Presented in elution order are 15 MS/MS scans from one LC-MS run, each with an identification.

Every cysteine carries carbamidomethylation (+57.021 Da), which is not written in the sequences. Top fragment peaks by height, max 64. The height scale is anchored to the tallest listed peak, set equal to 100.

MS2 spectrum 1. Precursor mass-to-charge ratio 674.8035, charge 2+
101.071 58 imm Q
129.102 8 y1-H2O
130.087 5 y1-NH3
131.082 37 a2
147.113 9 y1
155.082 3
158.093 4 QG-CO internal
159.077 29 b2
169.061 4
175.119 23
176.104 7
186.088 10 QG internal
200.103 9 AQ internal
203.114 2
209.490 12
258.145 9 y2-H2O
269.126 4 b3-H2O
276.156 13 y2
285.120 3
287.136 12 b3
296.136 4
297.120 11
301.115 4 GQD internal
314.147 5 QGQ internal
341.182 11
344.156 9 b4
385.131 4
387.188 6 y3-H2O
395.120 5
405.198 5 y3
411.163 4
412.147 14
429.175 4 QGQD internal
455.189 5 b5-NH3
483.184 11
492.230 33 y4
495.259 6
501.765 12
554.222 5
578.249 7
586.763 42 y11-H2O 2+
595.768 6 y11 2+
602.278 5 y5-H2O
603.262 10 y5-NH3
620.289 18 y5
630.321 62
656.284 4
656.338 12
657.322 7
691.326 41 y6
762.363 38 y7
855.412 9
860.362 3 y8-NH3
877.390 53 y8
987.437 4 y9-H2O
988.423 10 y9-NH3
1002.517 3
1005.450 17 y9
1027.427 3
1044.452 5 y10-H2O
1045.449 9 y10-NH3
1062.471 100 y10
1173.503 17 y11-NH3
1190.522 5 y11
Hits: {"SAQGQDAAQSEEK": "secure"}
Cleavages seen: 11 of 12
Protein: Cornulin (CRNN, Q9UBG3)
Observed mass: 1347.592 Da

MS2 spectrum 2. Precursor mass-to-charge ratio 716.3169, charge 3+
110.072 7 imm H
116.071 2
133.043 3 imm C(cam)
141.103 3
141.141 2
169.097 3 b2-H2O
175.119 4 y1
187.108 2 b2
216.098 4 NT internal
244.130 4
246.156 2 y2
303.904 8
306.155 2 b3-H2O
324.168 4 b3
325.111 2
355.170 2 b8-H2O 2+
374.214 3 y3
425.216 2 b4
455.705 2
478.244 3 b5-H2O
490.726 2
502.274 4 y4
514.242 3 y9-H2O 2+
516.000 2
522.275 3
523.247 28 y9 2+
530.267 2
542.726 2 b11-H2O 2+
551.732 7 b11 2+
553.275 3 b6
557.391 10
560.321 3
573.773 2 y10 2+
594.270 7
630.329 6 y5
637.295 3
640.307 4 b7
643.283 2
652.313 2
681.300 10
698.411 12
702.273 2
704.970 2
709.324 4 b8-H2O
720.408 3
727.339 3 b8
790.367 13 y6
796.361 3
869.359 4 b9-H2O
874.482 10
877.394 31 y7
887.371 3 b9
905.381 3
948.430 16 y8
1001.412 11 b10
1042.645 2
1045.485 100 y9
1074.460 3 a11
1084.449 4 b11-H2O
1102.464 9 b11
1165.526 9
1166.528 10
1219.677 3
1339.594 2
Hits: {"VSHTAGSSCNTPASCQQQAR": "secure"}
Cleavages seen: 17 of 19
Protein: Peptidoglycan recognition protein 1 (PGLYRP1, O75594)
Observed mass: 2145.929 Da

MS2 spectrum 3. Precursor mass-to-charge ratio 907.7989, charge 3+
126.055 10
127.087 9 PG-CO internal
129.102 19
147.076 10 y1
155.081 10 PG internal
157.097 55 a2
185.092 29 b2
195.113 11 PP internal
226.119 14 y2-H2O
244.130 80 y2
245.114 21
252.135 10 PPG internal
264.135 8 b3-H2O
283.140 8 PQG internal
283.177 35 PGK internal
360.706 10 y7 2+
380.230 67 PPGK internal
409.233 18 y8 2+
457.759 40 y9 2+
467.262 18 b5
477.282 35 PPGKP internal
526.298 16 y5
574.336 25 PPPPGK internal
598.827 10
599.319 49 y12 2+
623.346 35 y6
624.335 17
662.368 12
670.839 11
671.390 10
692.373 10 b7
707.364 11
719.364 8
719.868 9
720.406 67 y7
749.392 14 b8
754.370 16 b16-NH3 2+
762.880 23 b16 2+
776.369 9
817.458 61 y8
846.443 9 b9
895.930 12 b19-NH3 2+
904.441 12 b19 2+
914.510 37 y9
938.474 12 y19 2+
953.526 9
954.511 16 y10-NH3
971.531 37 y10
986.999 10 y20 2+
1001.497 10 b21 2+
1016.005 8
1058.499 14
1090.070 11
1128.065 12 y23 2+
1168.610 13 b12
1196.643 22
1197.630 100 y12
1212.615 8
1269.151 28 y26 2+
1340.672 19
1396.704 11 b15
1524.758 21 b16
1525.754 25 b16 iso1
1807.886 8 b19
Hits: {"SPPGKPQGPPPQGGNQPQ(deam)GPPPPPGKPQ": "secure"}
Cleavages seen: 16 of 27
Observed mass: 2720.375 Da

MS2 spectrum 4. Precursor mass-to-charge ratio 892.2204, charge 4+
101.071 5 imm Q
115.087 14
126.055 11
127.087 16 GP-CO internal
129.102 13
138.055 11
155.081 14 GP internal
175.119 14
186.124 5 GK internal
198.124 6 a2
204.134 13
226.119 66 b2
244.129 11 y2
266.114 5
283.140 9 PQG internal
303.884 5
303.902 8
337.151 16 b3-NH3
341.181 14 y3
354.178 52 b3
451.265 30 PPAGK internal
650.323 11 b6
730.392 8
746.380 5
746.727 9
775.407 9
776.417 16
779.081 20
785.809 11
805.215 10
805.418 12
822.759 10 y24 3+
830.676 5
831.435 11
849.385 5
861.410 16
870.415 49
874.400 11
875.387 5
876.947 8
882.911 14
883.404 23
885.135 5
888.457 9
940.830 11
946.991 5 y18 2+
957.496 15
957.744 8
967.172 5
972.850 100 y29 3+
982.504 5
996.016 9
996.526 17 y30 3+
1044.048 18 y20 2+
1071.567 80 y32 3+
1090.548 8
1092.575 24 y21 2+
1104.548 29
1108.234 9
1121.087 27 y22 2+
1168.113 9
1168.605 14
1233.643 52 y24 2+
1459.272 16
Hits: {"PQQPQAPPAGKPQGPPPPPQGGRPPRPAQGQQPPQ": "probable"}
Cleavages seen: 11 of 34
Protein: Basic salivary proline-rich protein 4 (PRB4, P10163)
Observed mass: 3564.852 Da

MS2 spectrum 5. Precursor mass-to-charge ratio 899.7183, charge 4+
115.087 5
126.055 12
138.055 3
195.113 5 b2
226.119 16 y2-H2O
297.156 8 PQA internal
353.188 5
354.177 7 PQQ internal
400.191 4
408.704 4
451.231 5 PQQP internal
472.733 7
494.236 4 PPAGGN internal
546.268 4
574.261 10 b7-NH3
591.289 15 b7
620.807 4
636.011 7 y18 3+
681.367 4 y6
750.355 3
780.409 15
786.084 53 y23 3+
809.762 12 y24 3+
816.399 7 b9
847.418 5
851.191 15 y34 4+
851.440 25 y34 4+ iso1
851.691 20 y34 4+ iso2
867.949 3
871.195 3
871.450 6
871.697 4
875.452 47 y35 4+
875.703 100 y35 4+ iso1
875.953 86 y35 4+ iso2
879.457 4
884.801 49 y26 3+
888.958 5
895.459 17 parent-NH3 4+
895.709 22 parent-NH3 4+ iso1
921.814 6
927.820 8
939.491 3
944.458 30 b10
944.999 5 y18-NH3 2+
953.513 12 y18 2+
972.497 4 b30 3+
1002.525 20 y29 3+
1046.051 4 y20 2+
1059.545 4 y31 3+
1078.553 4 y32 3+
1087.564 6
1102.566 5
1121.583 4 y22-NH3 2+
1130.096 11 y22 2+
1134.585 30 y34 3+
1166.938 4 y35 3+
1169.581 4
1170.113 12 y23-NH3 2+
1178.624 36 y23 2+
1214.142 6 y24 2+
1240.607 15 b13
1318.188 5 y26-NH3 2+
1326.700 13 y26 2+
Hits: {"PPPAGGNPQQPQAPPAGQPQGPPRPPQGGRPSRPPQ": "probable"}
Cleavages seen: 13 of 35
Observed mass: 3594.844 Da

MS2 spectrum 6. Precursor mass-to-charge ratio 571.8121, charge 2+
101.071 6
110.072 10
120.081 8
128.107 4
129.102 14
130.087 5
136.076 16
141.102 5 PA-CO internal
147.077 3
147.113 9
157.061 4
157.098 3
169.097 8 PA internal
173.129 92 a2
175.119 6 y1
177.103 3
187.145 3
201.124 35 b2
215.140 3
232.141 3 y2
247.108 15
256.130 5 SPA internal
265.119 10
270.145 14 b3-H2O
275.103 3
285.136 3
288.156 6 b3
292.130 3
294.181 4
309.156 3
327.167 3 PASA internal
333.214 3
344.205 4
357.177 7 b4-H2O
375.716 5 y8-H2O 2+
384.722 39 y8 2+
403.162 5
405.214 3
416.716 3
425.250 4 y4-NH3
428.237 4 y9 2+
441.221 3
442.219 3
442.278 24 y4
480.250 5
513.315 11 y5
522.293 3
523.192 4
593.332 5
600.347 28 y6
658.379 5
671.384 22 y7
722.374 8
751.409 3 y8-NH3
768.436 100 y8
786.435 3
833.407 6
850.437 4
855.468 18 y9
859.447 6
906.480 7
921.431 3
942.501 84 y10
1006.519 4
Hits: {"SISSPASAPIGR": "secure"}
Cleavages seen: 9 of 11
Protein: Protein-glutamine gamma-glutamyltransferase E (TGM3, Q08188)
Observed mass: 1141.610 Da

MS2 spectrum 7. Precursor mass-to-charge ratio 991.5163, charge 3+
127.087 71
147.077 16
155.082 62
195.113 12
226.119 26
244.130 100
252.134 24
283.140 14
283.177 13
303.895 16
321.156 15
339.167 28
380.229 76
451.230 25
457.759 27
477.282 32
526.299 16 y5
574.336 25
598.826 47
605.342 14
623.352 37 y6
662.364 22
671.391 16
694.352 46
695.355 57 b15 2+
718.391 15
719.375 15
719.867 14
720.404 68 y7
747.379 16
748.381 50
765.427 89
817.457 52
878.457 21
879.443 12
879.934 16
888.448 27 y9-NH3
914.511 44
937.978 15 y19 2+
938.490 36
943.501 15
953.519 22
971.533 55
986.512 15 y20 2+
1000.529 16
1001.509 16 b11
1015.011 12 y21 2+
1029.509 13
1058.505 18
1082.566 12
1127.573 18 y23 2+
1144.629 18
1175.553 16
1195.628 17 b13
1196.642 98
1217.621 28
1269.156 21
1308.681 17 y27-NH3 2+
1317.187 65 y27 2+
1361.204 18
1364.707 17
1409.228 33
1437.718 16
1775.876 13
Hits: {"GGQPPPGQPKGPPPPPGQPQNGGQPPPGQPK": "probable", "PQGPPSPPGKPQGPPPQGGNQPQGPPPPPGK at M+1": "outside chance"}
Cleavages seen: 10 of 30
Observed mass: 2971.527 Da

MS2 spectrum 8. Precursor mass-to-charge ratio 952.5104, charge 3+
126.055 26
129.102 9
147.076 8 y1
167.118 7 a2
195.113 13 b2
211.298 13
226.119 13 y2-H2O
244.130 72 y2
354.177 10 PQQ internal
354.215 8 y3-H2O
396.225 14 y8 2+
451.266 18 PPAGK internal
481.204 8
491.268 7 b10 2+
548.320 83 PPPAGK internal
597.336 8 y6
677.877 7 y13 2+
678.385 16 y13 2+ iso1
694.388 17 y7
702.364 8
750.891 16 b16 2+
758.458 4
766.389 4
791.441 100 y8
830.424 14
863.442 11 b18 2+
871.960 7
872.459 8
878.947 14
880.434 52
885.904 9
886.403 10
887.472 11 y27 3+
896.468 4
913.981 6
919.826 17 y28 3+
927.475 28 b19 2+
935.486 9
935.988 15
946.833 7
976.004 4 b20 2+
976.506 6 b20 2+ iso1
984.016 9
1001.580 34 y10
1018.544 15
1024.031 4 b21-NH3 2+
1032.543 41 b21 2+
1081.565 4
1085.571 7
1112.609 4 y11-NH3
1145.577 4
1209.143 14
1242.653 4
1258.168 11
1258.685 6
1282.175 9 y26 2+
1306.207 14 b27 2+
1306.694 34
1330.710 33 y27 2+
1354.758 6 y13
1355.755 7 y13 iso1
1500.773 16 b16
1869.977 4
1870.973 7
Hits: {"PPPPGRPQGPPPPGGNPQQPLPPPAGKPQ at M+1": "probable"}
Cleavages seen: 13 of 28
Protein: Basic salivary proline-rich protein 3 (PRB3, Q04118)
Observed mass: 2854.509 Da (M+1 peak)

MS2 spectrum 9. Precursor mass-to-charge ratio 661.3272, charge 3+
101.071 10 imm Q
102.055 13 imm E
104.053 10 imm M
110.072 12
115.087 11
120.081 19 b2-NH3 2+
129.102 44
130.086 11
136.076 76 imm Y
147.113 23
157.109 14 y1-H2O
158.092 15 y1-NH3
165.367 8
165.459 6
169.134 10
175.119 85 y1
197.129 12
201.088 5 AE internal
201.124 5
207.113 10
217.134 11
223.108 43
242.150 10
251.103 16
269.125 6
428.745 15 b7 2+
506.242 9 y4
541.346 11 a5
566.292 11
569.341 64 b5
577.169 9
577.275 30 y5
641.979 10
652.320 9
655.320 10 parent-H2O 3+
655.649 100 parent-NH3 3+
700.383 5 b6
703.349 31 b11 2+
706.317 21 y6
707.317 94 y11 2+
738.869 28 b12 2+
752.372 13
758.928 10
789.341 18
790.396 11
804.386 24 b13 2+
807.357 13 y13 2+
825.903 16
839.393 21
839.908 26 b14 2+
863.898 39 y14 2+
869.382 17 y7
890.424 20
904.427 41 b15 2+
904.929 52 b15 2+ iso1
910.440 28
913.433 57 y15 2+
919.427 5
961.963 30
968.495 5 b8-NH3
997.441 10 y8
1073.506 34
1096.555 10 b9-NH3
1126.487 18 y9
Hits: {"RVLAEMREQYEAMAER": "secure"}
Cleavages seen: 14 of 15
Protein: Keratin, type I cytoskeletal 13 (KRT13, P13646)
Observed mass: 1980.960 Da

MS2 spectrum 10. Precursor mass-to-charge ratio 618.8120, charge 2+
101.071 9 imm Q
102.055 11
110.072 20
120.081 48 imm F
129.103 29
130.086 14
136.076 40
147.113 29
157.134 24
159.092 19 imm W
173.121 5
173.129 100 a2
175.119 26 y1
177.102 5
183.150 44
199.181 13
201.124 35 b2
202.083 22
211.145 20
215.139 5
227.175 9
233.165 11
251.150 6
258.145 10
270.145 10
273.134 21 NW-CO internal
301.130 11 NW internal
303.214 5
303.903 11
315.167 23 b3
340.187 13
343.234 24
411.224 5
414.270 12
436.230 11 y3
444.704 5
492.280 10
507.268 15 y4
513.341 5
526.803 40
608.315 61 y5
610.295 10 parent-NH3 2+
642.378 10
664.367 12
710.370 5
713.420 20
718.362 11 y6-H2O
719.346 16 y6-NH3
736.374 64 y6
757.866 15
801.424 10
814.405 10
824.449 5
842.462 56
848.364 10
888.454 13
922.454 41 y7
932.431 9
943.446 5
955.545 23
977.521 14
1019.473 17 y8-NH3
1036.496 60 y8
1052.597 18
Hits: {"SINWQTAFNR": "secure"}
Cleavages seen: 7 of 9
Protein: Protein-glutamine gamma-glutamyltransferase E (TGM3, Q08188)
Observed mass: 1235.609 Da

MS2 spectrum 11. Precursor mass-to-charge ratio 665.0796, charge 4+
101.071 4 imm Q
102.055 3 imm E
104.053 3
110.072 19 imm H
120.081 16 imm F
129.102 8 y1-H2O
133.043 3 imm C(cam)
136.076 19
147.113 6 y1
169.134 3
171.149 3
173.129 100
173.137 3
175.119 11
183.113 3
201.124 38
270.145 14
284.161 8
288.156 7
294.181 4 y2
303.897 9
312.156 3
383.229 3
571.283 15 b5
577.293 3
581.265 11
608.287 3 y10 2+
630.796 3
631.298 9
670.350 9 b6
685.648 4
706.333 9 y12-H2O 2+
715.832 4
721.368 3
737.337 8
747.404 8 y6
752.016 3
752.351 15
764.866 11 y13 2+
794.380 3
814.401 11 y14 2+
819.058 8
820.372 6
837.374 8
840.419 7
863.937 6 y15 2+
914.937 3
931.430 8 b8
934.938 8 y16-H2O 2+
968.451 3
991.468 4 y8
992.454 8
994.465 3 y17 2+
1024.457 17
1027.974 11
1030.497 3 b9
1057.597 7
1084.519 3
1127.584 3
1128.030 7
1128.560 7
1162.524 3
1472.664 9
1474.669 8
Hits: {"SRTPEVTCVVVDVSHEDPEVQFK": "probable"}
Cleavages seen: 10 of 22
Protein: Immunoglobulin heavy constant gamma 3 (IGHG3, P01860)
Observed mass: 2656.289 Da

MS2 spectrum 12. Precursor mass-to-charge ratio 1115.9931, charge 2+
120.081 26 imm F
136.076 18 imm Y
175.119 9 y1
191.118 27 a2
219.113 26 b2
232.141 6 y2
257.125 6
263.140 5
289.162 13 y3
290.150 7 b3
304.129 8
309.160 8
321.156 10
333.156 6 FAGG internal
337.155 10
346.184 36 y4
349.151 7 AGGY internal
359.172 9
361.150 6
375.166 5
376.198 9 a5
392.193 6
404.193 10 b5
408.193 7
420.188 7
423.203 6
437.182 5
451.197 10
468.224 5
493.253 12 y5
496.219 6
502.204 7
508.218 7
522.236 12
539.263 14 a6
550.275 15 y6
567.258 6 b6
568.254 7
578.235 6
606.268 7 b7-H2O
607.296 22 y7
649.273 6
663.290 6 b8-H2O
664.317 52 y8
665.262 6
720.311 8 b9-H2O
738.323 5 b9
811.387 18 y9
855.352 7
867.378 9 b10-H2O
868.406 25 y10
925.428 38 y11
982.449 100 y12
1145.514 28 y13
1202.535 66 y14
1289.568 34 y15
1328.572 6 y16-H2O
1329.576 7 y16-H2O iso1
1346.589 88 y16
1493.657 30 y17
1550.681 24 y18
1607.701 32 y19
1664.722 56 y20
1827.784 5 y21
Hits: {"AFAGGYGGGFGSGYGGGFGGGFGGGR": "secure"}
Cleavages seen: 23 of 25
Protein: Keratin, type II cytoskeletal 3 (KRT3, P12035)
Observed mass: 2229.972 Da

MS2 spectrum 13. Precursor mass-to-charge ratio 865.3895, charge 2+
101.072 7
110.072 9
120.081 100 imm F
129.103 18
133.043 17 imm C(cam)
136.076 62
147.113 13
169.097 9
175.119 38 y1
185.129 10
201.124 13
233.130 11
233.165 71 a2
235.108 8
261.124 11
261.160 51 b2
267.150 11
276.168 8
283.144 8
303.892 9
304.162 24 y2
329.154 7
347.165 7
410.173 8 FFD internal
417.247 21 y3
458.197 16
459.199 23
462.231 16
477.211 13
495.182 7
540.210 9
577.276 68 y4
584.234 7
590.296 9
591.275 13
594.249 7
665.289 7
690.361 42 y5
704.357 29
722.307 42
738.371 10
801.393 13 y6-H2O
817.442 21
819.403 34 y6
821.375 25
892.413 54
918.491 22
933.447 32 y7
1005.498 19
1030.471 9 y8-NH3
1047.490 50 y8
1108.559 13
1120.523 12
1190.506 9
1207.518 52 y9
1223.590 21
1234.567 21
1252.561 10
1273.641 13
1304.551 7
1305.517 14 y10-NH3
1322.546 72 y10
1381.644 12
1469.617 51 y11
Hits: {"LFFDCNNEICIER": "secure"}
Cleavages seen: 11 of 12
Protein: UMP-CMP kinase (CMPK1, P30085)
Observed mass: 1728.764 Da

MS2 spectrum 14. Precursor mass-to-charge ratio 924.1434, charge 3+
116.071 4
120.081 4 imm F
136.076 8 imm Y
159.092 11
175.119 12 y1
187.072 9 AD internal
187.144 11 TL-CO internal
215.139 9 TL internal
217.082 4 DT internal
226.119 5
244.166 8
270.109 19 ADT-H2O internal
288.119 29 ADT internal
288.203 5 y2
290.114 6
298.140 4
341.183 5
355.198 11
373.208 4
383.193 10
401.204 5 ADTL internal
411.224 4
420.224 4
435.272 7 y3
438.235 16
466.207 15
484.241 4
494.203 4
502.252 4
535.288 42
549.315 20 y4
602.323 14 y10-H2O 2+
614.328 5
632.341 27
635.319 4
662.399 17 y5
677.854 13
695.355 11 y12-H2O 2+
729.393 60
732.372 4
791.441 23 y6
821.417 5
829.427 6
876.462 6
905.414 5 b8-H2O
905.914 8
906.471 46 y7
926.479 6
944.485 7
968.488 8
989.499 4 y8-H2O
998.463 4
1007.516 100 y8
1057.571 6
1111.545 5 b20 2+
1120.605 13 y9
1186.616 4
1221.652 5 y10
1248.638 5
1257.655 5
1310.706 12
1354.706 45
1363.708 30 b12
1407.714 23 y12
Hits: {"AAYM(ox)NKVELQAKADTLTDEINFLR": "probable"}
Cleavages seen: 11 of 23
Observed mass: 2769.408 Da

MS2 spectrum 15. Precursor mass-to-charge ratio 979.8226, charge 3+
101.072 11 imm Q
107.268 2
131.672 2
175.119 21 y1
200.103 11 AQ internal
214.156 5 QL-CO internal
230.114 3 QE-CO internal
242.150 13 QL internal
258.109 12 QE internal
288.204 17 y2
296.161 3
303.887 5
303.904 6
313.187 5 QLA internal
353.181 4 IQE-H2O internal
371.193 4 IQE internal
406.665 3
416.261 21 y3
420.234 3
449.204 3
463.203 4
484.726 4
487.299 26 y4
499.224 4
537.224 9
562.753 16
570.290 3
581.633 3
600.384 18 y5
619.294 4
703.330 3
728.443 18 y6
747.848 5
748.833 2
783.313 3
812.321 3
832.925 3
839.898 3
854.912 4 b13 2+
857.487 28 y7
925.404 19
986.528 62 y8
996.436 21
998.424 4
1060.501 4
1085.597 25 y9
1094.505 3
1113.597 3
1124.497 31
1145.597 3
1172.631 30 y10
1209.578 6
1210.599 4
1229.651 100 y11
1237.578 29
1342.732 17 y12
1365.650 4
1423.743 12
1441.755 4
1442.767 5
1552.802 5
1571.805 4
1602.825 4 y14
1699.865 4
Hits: {"(carb)-RYCMQLAQIQEMIGSVEEQLAQLR": "secure"}
Cleavages seen: 13 of 23
Protein: Keratin, type I cytoskeletal 14 (KRT14, P02533)
Observed mass: 2936.446 Da

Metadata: This sample is of Homo sapiens origin. Fragmentation | HCD.